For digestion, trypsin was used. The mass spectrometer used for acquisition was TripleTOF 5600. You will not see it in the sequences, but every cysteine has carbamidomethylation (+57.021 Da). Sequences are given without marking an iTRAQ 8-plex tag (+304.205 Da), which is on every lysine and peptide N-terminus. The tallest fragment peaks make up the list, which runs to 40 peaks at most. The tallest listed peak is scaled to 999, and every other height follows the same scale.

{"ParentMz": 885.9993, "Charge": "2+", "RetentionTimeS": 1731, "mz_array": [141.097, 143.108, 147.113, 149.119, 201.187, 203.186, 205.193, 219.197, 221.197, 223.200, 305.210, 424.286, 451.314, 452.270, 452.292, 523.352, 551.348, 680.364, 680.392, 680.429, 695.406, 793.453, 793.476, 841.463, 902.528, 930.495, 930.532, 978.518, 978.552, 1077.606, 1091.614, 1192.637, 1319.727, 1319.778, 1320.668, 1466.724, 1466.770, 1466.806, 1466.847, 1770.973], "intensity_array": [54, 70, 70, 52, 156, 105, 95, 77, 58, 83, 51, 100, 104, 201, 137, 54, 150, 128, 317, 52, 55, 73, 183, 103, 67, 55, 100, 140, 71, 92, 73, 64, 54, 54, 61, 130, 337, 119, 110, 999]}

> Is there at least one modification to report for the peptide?
Negative.

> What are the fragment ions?
451.314 → y1 +K
841.463 → y4 +FNE
978.518 → y5 +H
1091.614 → y6 +I
1319.727 → y8 +VE
551.348 → b2 +FV
680.392 → b3 +E
793.476 → b4 +I
930.532 → b5 +H
1077.606 → b6 +F
1320.668 → b8 +NE
424.286 → a1
523.352 → a2
305.210 → cleaved tag

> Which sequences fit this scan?
FVEIHFNEK - 99%

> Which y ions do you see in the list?
y1, y4, y5, y6 and y8.

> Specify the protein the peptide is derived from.
Unconventional myosin-VI (MYO6, A0ABI7XDY8), residues 209 to 217.

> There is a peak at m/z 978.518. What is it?
m/z 978.518 is y5: the last 5 residues (HFNEK), charge 1+.